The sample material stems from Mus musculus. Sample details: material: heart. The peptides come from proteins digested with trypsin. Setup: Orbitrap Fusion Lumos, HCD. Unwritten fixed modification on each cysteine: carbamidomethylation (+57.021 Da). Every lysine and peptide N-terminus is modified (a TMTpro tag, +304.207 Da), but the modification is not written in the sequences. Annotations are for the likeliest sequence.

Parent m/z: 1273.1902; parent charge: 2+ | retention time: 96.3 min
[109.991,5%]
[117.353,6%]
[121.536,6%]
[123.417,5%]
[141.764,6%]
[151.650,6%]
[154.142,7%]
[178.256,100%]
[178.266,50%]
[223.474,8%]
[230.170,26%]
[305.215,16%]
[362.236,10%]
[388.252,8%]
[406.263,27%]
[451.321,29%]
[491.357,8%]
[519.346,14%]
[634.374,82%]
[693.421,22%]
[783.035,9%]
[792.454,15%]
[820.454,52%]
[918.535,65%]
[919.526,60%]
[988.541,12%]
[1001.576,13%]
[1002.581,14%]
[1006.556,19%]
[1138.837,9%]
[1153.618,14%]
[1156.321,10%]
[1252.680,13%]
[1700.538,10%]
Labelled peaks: 305.22 (intact tag), 406.26 (b1+), 451.32 (y1+), 491.36 (a2+), 519.35 (b2+), 634.37 (b3+), 693.42 (y3+), 792.45 (a4+), 820.45 (b4+), 918.54 (y5+), 919.53 (b5+), 988.54 (b6-H2O+), 1001.58 (y6-CH4SO+), 1002.58 (y6-CH4SO+ isotope), 1006.56 (b6+), 1153.62 (b7+)
Putative IDs:
#1 TIDWVSFVEVM[Oxidation]PQNQK 99%
Modified residues: oxidation on M11 | Calculated monoisotopic mass: 2544.3543 Da | Mass error: +4.5 ppm | Backbone bonds with an ion: 10 of 15 | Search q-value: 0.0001 | Protein: ATP synthase peripheral stalk subunit d, mitochondrial (Atp5pd, Q9DCX2) | Species: Mus musculus | Neutral mass: 2544.366 Da | Residues whose order the peaks leave open: V8-M11, P12-Q13, N14-Q15